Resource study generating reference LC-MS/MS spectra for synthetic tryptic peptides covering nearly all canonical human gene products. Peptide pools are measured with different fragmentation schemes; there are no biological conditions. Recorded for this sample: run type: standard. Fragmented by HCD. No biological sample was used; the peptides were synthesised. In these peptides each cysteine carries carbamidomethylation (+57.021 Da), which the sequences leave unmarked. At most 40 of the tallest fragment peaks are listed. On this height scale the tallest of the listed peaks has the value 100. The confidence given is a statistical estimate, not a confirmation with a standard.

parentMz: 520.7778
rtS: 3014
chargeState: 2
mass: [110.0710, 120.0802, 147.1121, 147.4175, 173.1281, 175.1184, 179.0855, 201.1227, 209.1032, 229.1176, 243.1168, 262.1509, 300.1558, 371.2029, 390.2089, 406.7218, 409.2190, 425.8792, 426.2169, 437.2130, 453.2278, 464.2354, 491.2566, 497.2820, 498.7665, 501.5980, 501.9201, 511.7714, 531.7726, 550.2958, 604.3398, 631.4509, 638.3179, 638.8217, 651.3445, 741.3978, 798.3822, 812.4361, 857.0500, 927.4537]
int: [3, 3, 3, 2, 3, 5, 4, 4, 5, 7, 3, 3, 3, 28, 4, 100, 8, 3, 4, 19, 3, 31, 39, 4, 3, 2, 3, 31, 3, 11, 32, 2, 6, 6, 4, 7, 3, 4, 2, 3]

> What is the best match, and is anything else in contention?
- IDAHITQSR (confident)

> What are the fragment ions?
* 406.7218 = y7²⁺
* 491.2566 = y4
* 604.3398 = y5
* 464.2354 = y8²⁺
* 511.7714 = parent-H2O²⁺
* 371.2029 = y6²⁺
* 437.2130 = b4
* 550.2958 = b5
* 409.2190 = a4
* 741.3978 = y6
* 229.1176 = b2
* 175.1184 = y1
* 209.1032 = internal AH
* 812.4361 = y7
* 390.2089 = y3
* 201.1227 = a2
* 651.3445 = b6
* 262.1509 = y2
* 110.0710 = immonium H
* 300.1558 = b3
* 927.4537 = y8

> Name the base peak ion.
mz=406.7218; ion=y7²⁺; description=the last 7 residues (AHITQSR), charge 2+

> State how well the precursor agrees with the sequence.
The deviation from the calculated m/z of 520.7778 is 0.0 ppm.

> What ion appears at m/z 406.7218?
m/z 406.7218 is identified as y7²⁺, representing the last 7 residues (AHITQSR), charge 2+.